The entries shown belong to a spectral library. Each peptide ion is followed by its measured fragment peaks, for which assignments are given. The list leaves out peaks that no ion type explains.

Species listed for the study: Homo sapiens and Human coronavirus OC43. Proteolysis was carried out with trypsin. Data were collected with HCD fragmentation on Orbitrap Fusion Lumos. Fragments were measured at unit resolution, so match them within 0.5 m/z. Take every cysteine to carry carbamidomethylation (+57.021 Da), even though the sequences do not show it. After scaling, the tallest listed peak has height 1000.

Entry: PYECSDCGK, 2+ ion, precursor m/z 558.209
    [136.10,253] (immonium Y)
    [147.06,328] (y1)
    [233.14,1000] (a2)
    [261.15,503] (b2)
    [390.09,174] (b3)
    [479.02,144] (y4)
    [509.68,285] (y8^2)
    [549.21,428] (precursor-18^2)
    [566.07,271] (y5)
    [726.09,626] (y6)
    [855.11,828] (y7)
    [856.06,408] (y7 M+1)
    [1018.18,672] (y8)
    [1019.14,244] (y8 M+1)
Estimated confidence: 0.99